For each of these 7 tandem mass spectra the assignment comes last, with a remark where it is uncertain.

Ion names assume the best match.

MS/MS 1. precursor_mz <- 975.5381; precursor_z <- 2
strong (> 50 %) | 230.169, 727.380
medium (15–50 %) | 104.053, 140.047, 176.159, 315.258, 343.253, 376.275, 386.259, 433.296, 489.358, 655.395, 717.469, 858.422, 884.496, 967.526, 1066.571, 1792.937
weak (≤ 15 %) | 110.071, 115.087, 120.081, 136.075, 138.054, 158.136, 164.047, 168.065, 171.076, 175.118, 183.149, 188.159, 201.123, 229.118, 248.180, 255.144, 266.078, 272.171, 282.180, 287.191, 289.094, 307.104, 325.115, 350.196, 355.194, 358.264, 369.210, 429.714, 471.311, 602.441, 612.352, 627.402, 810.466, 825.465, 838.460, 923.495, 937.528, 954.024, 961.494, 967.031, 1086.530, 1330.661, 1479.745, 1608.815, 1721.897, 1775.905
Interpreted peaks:
mz,ion
230.169,intact tag
343.253,b1
315.258,a1
1066.571,b8
104.053,imm(M)
884.496,y8
175.118,y1
272.171,y2
255.144,y2-NH3
838.460,b6
937.528,b7
471.311,b2
282.180,int PIA
810.466,a6
1479.745,y14
Likeliest peptide: (+229.16)-LQN(-17.03)NGVVEPIAMTVPR
Probability: 20%
Close rivals: (+229.16)-LQNN(-17.03)GVVEPIAMTVPR (prob. 20%)
These differ only in where the modification sits.

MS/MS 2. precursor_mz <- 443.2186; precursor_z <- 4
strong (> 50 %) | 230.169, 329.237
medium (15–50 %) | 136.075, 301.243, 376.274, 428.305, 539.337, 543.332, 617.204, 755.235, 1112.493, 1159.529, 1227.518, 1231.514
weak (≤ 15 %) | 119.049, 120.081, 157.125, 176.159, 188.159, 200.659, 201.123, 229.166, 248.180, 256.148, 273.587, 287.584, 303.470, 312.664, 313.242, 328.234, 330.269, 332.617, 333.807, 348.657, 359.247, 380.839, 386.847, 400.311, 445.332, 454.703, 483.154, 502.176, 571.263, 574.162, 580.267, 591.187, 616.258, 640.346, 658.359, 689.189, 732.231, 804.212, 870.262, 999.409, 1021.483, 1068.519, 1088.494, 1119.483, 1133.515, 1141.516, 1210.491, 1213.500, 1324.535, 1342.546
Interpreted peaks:
mz,ion
230.169,intact tag
329.237,b1
376.274,y1
301.243,a1
136.075,imm(Y)
1112.493,y6
539.337,y2
543.332,b3
428.305,b2
1227.518,y7
1231.514,b8
658.359,b4
999.409,y5
120.081,imm(F)
1210.491,y7-NH3
1342.546,y8
1324.535,y8-H2O
400.311,a2
574.162,int IFC(+57.02)D(+37.95)
640.346,b4-H2O
1213.500,b8-H2O
359.247,y1-NH3
Likeliest peptide: (+229.16)-VVDDIFC(+57.02)DYK(+229.16) plus a calcium ion in place of two protons (+37.947 Da), site not determined
Probability: 90%
Close rivals: none in contention

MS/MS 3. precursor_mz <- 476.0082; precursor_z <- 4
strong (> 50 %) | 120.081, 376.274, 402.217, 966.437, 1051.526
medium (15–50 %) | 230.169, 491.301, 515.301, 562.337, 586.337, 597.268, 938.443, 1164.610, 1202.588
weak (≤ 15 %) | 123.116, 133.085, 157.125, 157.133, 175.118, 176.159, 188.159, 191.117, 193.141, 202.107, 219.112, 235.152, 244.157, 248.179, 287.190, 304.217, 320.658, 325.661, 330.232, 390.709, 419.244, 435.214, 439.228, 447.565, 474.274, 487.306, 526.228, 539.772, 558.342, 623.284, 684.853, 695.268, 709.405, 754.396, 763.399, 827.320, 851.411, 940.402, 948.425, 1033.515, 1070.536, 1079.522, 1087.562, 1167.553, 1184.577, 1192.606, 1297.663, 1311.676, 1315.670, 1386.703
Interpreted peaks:
mz,ion
402.217,b2
966.437,b7
376.274,y1
1051.526,a8
120.081,imm(F)
515.301,b3
491.301,y2
586.337,b4
230.169,intact tag
562.337,y3
1202.588,y8
1164.610,a9
938.443,a7
709.405,y4
1315.670,y9
1079.522,b8
474.274,y2-NH3
487.306,a3
1184.577,y8-H2O
1386.703,y10
1297.663,y9-H2O
558.342,a4
1192.606,b9
287.190,b1
948.425,b7-H2O
684.853,y10-H2O²⁺
191.117,int FA-CO
219.112,int FA
Likeliest peptide: (+229.16)-GDIAIDNIIFADK(+229.16) + a calcium ion in place of two protons (+37.947 Da) (site open)
Probability: 90%
Close rivals: none in contention

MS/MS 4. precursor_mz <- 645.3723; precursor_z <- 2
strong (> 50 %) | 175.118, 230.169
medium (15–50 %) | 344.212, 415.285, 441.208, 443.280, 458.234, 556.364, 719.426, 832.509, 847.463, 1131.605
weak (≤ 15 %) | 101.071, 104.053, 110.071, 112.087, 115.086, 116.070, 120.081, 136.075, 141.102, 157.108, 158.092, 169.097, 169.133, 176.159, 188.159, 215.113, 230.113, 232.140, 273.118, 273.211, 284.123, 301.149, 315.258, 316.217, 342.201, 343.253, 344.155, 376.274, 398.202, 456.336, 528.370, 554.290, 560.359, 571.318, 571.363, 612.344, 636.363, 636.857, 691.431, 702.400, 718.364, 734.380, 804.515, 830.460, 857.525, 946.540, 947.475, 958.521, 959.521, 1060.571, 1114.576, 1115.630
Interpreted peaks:
mz,ion
175.118,y1
230.169,intact tag
571.363,b3
718.364,y6
158.092,y1-NH3
343.253,b1
112.087,imm(R-NH3)
315.258,a1
101.071,imm(Q)
702.400,b4
959.521,b6+i
232.140,y2
104.053,imm(M)
830.460,b5
215.113,y2-NH3
157.108,y1-H2O
456.336,b2
958.521,b6
Likeliest peptide: (+229.16)-ILDMQQVGR via the M+1 peak
Probability: 90%
Close rivals: none in contention

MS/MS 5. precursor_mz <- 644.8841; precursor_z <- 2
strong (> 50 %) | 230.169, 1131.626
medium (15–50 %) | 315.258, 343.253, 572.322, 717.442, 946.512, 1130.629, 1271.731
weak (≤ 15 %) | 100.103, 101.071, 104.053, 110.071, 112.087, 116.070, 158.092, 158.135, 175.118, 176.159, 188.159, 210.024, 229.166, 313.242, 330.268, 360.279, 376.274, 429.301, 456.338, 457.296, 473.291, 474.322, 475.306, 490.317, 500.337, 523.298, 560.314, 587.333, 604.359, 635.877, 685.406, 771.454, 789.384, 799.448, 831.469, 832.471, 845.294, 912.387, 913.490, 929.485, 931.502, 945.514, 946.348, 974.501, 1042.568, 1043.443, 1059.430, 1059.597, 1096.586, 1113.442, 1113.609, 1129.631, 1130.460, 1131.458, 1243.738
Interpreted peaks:
mz,ion
230.169,intact tag
572.322,b3
717.442,y4
343.253,b1
946.512,y6
315.258,a1
376.274,y1
604.359,y3
490.317,y2
457.296,b2
799.448,b5
685.406,b4
832.471,y5
635.877,p-H2O²⁺
913.490,b6
929.485,y6-NH3
429.301,a2
587.333,y3-NH3
473.291,y2-NH3
771.454,a5
Likeliest peptide: (+229.16)-INN(+0.98)LNNK(+229.16)
Probability: 99%
Close rivals: none in contention

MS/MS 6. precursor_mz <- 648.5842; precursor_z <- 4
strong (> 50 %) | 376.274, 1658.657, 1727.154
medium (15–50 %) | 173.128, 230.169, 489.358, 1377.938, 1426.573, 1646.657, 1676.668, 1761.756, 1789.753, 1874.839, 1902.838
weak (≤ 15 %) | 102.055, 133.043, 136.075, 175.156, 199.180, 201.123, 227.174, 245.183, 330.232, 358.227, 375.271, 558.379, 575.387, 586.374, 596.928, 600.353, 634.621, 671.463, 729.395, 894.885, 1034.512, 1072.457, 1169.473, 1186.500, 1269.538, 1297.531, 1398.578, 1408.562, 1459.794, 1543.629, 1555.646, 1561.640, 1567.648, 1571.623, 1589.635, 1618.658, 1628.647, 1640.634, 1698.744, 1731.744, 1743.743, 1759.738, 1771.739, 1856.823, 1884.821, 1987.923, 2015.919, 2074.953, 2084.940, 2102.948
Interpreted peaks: -
Likeliest peptide: none found

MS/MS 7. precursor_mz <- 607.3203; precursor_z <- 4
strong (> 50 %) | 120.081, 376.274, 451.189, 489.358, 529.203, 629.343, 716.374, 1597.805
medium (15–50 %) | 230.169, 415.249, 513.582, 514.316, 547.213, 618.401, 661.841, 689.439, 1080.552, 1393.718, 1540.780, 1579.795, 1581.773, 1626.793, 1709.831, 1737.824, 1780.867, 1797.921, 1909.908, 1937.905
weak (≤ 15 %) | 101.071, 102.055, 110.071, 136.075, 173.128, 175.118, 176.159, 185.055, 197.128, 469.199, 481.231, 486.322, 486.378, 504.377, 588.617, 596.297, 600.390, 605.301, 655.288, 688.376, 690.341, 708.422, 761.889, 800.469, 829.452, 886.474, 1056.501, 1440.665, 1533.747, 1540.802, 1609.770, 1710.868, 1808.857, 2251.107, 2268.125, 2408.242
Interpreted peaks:
mz,ion
629.343,b5
1597.805,y13
376.274,y1
489.358,y2
120.081,imm(F)
716.374,b6
230.169,intact tag
1709.831,a16
1797.921,y15
1909.908,a18
415.249,b3
514.316,b4
1780.867,a17
618.401,y3
1737.824,b16
689.439,y4
1393.718,y11
1579.795,y13-H2O
1581.773,a15
1937.905,b18
1540.780,y12
661.841,y10²⁺
600.390,y3-H2O
886.474,b8
102.055,imm(E)
486.322,a4
605.301,y9²⁺
101.071,imm(Q)
688.376,a6
800.469,y5-NH3
1609.770,b15
596.297,y9-H2O²⁺
829.452,b7
761.889,y12-H2O²⁺
1808.857,b17
Likeliest peptide: (+229.16)-GAGVDSLGFAIEGPAQAEIK(+229.16) with a calcium ion in place of two protons (+37.947 Da); the site is not settled
Probability: 90%
Close rivals: none in contention

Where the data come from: Biological source: Nematostella vectensis. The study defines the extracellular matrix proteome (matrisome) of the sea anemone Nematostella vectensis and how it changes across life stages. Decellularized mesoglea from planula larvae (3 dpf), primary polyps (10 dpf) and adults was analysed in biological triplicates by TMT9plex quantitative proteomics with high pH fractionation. The protease here was trypsin. Measurements were performed with Q Exactive as the instrument.